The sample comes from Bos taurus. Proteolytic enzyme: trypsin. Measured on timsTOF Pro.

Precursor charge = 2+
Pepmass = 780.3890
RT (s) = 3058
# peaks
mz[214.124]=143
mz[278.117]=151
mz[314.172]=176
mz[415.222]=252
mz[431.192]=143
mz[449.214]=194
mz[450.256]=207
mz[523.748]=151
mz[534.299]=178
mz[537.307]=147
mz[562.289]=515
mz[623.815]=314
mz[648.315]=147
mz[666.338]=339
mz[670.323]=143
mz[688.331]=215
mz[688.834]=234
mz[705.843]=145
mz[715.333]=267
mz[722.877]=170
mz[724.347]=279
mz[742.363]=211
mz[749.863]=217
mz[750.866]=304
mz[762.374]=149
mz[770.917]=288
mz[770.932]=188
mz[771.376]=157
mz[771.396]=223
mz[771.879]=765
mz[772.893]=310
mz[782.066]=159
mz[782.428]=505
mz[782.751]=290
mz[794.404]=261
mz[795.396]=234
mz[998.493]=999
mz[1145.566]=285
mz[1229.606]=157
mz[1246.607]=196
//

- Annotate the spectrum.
  278.117 -> internal NY, 314.172 -> b3, 415.222 -> b4, 537.307 -> y4, 562.289 -> b5, 623.815 -> y10²⁺, 666.338 -> y5, 688.331 -> y11²⁺, 688.834 -> y11²⁺ isotope, 715.333 -> y12-NH3²⁺, 771.376 -> p-H2O²⁺, 771.879 -> p-NH3²⁺, 794.404 -> y6, 998.493 -> y8, 1145.566 -> y9, 1229.606 -> y10-NH3, 1246.607 -> y10

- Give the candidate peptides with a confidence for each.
  #1 IAETFGFQENYIK (confidence 99%)

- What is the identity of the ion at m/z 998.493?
  The ion y8 gives the peak at m/z 998.493; it corresponds to the last 8 residues (GFQENYIK), charge 1+.